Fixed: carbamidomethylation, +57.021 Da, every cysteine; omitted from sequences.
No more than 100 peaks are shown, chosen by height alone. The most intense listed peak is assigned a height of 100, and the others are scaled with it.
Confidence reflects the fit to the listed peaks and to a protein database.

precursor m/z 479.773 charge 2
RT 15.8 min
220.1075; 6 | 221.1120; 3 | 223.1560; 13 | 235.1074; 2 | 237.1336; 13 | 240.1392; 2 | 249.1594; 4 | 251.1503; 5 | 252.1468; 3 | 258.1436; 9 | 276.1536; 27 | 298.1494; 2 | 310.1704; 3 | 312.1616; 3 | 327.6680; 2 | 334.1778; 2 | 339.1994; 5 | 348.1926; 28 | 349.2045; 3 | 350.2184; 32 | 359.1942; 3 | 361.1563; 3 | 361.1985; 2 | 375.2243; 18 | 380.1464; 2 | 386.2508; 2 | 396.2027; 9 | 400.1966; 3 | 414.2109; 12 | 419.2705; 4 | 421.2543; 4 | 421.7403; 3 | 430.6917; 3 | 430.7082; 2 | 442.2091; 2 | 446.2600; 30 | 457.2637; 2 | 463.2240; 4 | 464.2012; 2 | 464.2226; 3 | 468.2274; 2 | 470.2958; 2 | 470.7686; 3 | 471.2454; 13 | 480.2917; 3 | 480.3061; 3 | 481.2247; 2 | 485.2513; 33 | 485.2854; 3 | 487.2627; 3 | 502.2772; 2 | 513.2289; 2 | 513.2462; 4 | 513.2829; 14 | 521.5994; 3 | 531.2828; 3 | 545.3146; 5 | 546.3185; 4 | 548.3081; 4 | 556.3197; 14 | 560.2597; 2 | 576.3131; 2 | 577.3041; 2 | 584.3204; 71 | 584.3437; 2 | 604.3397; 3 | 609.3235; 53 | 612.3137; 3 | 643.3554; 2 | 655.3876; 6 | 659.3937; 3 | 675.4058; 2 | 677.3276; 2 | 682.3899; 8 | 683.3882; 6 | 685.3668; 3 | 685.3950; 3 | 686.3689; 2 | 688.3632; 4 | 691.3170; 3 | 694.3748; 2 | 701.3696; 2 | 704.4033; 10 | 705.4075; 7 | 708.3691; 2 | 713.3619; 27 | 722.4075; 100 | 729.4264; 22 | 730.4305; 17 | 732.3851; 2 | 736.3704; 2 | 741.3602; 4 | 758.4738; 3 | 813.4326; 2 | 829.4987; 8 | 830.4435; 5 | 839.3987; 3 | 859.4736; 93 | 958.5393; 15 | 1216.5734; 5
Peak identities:
y2+ +EK 276.15
y3+ +V 375.22
y4+ +A 446.26
y5+ +Y 609.32
y6+ +I 722.41
y7+ +H 859.47
b2+ +VH 237.13
b3+ +I 350.22
b4+ +Y 513.28
b5+ +A 584.32
y2-H2O+ 258.14
y6-H2O+ 704.40
a4+ 485.29
a5+ 556.32
p-H2O++ 470.77
p+ 958.54
HI-CO internal 223.16
YA internal 235.11
HI internal 251.15
YAV internal 334.18
IYA internal 348.19
HIY internal 414.21
HIYA internal 485.25
y6-H2O+ iso1 705.41
Best hit: VHIYAVEK
Conf.: 0.99
Molecular formula: C45H71N11O12
Monoisotopic mass: 957.5284 Da
Explained intensity: 66%
Bonds covered: 6 of 7
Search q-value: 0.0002
Precursor neutral mass: 957.531 Da
Residues whose order the peaks leave open: E7-K8

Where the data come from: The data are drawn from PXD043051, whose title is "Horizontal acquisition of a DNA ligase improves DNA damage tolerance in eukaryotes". This one is from Adineta vaga. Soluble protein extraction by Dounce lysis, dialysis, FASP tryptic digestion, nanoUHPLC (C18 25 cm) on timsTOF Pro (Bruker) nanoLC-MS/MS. Conditions of this sample: material: whole animal soluble protein extract. The protease used was trypsin. MS used: timsTOF Pro.